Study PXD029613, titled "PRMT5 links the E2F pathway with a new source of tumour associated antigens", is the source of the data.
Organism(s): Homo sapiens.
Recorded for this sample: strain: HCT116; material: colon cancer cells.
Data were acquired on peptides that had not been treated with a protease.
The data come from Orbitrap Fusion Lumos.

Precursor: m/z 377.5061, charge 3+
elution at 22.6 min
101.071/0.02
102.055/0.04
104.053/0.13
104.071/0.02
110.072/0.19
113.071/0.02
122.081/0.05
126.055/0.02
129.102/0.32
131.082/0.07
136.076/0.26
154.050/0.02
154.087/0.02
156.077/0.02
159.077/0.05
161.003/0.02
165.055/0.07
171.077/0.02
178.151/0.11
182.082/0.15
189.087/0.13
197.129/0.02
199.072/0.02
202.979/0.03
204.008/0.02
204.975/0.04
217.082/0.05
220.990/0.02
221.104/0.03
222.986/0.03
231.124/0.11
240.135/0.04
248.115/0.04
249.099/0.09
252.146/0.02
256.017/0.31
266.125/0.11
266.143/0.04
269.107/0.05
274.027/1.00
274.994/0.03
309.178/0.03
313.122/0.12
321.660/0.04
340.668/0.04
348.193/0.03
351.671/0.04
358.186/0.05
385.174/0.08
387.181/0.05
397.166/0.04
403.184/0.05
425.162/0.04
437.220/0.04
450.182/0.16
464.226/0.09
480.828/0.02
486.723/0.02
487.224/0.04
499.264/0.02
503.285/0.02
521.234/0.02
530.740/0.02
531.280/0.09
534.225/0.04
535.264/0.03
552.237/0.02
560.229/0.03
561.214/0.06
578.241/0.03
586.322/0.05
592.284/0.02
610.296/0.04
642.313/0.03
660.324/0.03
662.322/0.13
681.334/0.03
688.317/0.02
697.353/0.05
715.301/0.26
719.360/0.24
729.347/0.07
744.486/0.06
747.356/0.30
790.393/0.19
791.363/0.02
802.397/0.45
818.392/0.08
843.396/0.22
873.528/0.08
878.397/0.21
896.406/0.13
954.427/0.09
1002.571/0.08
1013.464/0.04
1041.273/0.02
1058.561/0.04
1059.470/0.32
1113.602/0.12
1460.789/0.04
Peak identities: 182.082 (y(1)) | 313.122 (y(2)) | 450.182 (y(3)) | 578.241 (y(4)) | 715.301 (y(5)) | 843.396 (y(6)) | 486.723 (y(7)^2) | 1059.470 (y(8)) | 159.077 (b(2)) | 681.334 (b(6)) | 818.392 (b(7)) | 560.229 (y(4)-H2O) | 561.214 (y(4)-NH3) | 954.427 (y(7)-H2O) | 521.234 (y(8)-H2O^2) | 535.264 (b(5)-H2O) | 131.082 (a(2)) | 790.393 (a(7)) | 397.166 (int QHM) | 403.184 (int HQH) | 531.280 (int KHQH) | 534.225 (int HQHM) | 101.071 (immonium Q) | 102.055 (immonium E) | 104.053 (immonium M) | 110.072 (immonium H) | 136.076 (immonium Y)
Top candidate: ASEKHQHMY (0.99)
Modifications: none | Formula: C48H71N15O15S | Precursor error: -0.9 ppm | Backbone bonds with an ion: 8 of 8 | Protein: Carnitine O-palmitoyltransferase 1, liver isoform (CPT1A, P50416) | Taxon: Homo sapiens